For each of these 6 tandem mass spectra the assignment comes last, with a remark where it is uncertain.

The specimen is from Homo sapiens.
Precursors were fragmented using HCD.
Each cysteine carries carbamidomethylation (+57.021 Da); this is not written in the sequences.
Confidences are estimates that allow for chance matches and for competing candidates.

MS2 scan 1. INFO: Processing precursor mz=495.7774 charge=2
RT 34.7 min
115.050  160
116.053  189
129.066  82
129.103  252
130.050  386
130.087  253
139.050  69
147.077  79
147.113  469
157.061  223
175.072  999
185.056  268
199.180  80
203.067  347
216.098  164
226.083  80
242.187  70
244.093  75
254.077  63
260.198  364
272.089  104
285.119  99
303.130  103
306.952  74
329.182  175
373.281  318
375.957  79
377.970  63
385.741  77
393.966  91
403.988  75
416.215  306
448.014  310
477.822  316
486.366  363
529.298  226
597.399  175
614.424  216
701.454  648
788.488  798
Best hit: N(+0.98)SSSQIILK
Estimated confidence: 99%
Chemical formula: C42H75N11O16
Calculated mass: 989.5393 Da
Precursor mass error: +0.9 ppm
Protein: Insulin receptor (INSR, P06213)
Organism: Homo sapiens
Matched peaks: 129.103 y1-18, 130.087 y1-17, 147.113 y1, 175.072 a2, 185.056 b2-18, 203.067 b2, 216.098 SQ internal, 242.187 y2-18, 260.198 y2, 272.089 b3-18, 285.119 SSQ-18 internal, 303.130 SSQ internal, 329.182 SQI internal, 373.281 y3, 385.741 y7-18^2+, 416.215 SSQI internal, 486.366 y4, 597.399 y5-17, 614.424 y5, 701.454 y6, 788.488 y7

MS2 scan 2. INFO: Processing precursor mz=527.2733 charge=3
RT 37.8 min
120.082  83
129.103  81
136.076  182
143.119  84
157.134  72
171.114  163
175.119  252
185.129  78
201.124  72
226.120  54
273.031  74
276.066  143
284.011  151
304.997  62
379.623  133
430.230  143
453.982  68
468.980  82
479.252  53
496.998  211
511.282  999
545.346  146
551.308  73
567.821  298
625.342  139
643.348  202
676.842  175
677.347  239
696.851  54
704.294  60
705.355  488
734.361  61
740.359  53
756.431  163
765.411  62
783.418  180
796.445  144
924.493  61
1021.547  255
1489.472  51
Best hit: LGCDLPQNHGLLSR
Estimated confidence: 99%
Chemical formula: C66H110N22O21S
Calculated mass: 1578.7937 Da
Precursor mass error: +2.8 ppm
Protein: Interferon omega-1 (IFNW1, P05000)
Organism: Homo sapiens
Matched peaks: 143.119 a2, 171.114 b2, 175.119 y1, 201.124 LS internal, 226.120 PQ internal, 276.066 CD internal, 511.282 y9^2+, 545.346 y5, 567.821 y10^2+, 625.342 y11^2+, 696.851 y12-17^2+, 705.355 y12^2+, 796.445 y7, 924.493 y8, 1021.547 y9

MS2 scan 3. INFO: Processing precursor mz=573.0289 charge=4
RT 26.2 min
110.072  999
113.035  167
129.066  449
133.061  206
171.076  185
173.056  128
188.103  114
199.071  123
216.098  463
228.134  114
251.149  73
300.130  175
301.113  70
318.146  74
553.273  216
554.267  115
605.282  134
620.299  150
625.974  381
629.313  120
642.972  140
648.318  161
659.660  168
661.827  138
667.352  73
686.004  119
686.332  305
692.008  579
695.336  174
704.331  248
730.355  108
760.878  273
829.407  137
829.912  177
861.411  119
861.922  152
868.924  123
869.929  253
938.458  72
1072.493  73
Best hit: TNPTHSATRPQQTSDLHVQGN
Estimated confidence: 90%
Chemical formula: C93H149N33O35
Calculated mass: 2288.0894 Da
Precursor mass error: -1.3 ppm
Protein: Holliday junction recognition protein (HJURP, Q8NCD3)
Organism: Homo sapiens
Matched peaks: 110.072 imm H, 133.061 y1, 173.056 y2-17, 188.103 a2, 199.071 b2-17, 216.098 b2, 228.134 VQ internal, 251.149 LH internal, 300.130 y3-18, 301.113 y3-17, 554.267 y5, 605.282 y11-17^2+, 625.974 y17^3+, 659.660 y18^3+, 667.352 y6, 692.008 y19^3+, 861.411 y16-17^2+, 869.929 y16^2+, 938.458 y17^2+

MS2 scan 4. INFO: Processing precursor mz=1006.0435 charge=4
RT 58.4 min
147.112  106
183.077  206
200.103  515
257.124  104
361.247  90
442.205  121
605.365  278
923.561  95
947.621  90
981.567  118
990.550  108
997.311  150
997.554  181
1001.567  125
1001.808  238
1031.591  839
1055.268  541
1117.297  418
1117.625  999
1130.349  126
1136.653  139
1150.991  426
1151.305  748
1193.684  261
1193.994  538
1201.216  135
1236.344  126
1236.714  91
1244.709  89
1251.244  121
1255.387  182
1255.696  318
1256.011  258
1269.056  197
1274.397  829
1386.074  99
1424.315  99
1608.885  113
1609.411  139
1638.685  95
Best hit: AQGGQQTWAPERPLVGVN(+0.98)GLDVTSLRPFDLVIPFTIK
Estimated confidence: 75%
Close rivals: AQGGQQTWAPERPLVGVNGLDVTSLRPFDLVIPFTIK isolated at M+1 - 10%; AQGGQQ(+0.98)TWAPERPLVGVNGLDVTSLRPFDLVIPFTIK - 5%
Protein: Filamin-A (FLNA, P21333)
Organism: Homo sapiens
Matched peaks, assuming the first: 147.112 y1, 183.077 b2-17, 200.103 b2, 257.124 b3, 361.247 y3, 442.205 b5, 605.365 y5, 1117.625 y30^3+, 1151.305 y31^3+, 1193.994 y32^3+, 1255.696 y34^3+

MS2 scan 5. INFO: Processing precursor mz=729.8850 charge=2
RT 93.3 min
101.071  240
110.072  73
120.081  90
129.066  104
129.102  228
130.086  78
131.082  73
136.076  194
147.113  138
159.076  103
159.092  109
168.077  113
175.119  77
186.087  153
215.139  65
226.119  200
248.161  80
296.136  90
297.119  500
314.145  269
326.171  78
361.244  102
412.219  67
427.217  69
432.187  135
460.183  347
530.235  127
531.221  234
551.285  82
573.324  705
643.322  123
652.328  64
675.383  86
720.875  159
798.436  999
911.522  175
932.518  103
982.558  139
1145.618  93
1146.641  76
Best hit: QGQYAIPQPDLTK
Estimated confidence: 99%
Chemical formula: C65H103N17O21
Calculated mass: 1457.7514 Da
Precursor mass error: +2.7 ppm
Protein: Poly(rC)-binding protein 2 (PCBP2, Q15366)
Organism: Homo sapiens
Matched peaks: 101.071 a1, 129.102 y1-18, 130.086 y1-17, 136.076 imm Y, 147.113 y1, 168.077 b2-18, 186.087 b2, 215.139 LT internal, 226.119 PQ internal, 248.161 y2, 296.136 b3-18, 297.119 b3-17, 314.145 b3, 326.171 PDL internal, 361.244 y3, 427.217 PDLT internal, 460.183 b4-17, 530.235 b5-18, 531.221 b5-17, 551.285 PQPDL internal, 573.324 y5, 643.322 b6-18, 652.328 PQPDLT internal, 720.875 precursor-18^2+, 798.436 y7, 911.522 y8, 982.558 y9, 1145.618 y10

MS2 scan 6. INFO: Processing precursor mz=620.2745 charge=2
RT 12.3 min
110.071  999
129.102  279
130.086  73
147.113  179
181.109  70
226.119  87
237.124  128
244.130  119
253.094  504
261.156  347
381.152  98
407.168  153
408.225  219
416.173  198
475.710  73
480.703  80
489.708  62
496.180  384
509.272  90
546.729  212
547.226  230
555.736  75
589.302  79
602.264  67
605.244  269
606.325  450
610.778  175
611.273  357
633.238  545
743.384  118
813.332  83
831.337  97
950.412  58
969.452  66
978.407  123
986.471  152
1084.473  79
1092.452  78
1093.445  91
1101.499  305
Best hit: HDQDHPTFNK isolated at M+1
Estimated confidence: 90%
Chemical formula: C53H75N17O18
Calculated mass: 1237.5476 Da
Protein: Alpha-1-antitrypsin (SERPINA1, P01009)
Organism: Homo sapiens
Matched peaks: 110.071 imm H, 129.102 y1-18, 130.086 y1-17, 147.113 y1, 244.130 y2-17, 253.094 b2, 261.156 y2, 381.152 b3, 407.168 b7-18^2+, 408.225 y3, 416.173 b7^2+, 480.703 b8-18^2+, 489.708 b8^2+, 496.180 b4, 509.272 y4, 546.729 b9^2+, 547.226 b9^2+ M+1, 589.302 y5-17, 605.244 a5, 606.325 y5, 610.778 precursor-18^2+, 611.273 precursor-17^2+, 633.238 b5, 743.384 y6, 813.332 b7-18, 831.337 b7, 950.412 a8, 969.452 y8-17, 978.407 b8, 986.471 y8, 1084.473 y9-17, 1092.452 b9, 1093.445 b9 M+1, 1101.499 y9